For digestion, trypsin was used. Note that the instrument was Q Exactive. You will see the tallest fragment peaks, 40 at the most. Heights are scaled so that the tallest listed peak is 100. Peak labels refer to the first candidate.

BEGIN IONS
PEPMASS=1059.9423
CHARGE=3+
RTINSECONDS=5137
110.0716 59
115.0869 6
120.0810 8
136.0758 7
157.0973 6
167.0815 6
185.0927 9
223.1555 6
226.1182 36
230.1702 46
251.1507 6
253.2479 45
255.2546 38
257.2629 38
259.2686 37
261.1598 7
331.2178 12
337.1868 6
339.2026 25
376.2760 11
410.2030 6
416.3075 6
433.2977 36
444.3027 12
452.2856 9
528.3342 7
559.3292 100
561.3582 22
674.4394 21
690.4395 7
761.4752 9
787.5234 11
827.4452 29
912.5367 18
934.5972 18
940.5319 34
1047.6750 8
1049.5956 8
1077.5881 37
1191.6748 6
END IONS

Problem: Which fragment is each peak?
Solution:
  559.3292 b3
  110.0716 imm(H)
  230.1702 whole tag
  1077.5881 b8
  433.2977 y2
  226.1182 int. PQ
  940.5319 b7
  827.4452 b6
  339.2026 int. PQL
  561.3582 y3
  674.4394 y4
  934.5972 y6
  912.5367 a7
  331.2178 b1
  444.3027 b2
  376.2760 y1
  787.5234 y5
  185.0927 int. PS
  452.2856 int. PQLI
  120.0810 imm(F)
  1047.6750 y7
  1049.5956 a8
  261.1598 int. IF
  251.1507 int. LH
  167.0815 int. PS-H2O
  416.3075 a2
  157.0973 int. PS-CO
  223.1555 int. LH-CO
  410.2030 int. PSPQ

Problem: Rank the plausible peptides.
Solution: {"[+229.1629]-TIDPNGLHLPSFSPSPQLIFIIQGK[+229.1629]": 0.99}

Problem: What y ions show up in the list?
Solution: y1, y2, y3, y4, y5, y6 and y7.

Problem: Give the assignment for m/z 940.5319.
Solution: The identity of the m/z 940.5319 peak is b7: the first 7 residues (TIDPNGL), charge 1+.